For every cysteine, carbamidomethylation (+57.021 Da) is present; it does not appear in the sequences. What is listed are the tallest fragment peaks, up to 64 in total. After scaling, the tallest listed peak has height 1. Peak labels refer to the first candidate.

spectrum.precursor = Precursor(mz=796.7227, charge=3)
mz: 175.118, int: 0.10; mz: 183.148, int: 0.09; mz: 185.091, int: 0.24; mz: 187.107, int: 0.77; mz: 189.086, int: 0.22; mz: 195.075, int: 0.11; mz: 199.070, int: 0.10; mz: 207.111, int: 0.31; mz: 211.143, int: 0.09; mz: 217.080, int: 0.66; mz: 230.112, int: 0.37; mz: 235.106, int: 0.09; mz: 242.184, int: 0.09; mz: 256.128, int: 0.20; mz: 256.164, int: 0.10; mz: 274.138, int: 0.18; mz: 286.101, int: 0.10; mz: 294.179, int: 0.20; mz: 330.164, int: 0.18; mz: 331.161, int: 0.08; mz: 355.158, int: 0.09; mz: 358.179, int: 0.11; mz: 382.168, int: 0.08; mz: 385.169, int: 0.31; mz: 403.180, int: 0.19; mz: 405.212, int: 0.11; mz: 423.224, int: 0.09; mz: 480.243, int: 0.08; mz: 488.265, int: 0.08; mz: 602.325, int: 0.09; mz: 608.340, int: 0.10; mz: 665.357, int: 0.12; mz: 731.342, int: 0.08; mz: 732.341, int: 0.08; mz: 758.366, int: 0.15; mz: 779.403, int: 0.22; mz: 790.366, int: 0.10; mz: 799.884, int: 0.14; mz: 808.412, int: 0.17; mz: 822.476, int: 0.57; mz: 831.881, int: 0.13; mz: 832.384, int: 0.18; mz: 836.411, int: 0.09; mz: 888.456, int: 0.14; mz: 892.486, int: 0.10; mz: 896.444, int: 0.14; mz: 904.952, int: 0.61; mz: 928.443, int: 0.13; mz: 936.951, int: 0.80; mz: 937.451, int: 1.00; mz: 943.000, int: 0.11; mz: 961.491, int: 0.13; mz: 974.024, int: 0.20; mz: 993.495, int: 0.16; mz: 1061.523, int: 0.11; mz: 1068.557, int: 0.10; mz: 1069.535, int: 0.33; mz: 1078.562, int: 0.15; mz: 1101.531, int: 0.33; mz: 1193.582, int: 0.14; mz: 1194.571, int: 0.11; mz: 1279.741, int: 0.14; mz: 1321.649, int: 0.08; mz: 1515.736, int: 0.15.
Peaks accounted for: 937.451: y14++ isotope, 936.951: y14++, 187.107: b2, 904.952: y14-CH4SO++, 1069.535: y17-CH4SO++, 1101.531: y17++, 385.169: b4-H2O, 294.179: y2, 256.128: b3-H2O, 403.180: b4, 274.138: b3, 832.384: y12++ isotope, 330.164: int SEL, 993.495: y15++, 1515.736: y11, 758.366: y11++, 799.884: y12-CH4SO++, 961.491: y15-CH4SO++, 928.443: y14-NH3++, 831.881: y12++, 665.357: y4, 405.212: y3-H2O, 358.179: int PIM[+15.9949], 836.411: y6, 423.224: y3
Match: SVSELPIM[+15.9949]HQDWLNGK[+114.0317]EFK
Match confidence: medium, 70%

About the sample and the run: The protease used was trypsin. Instrument = Q Exactive; fragmentation = HCD.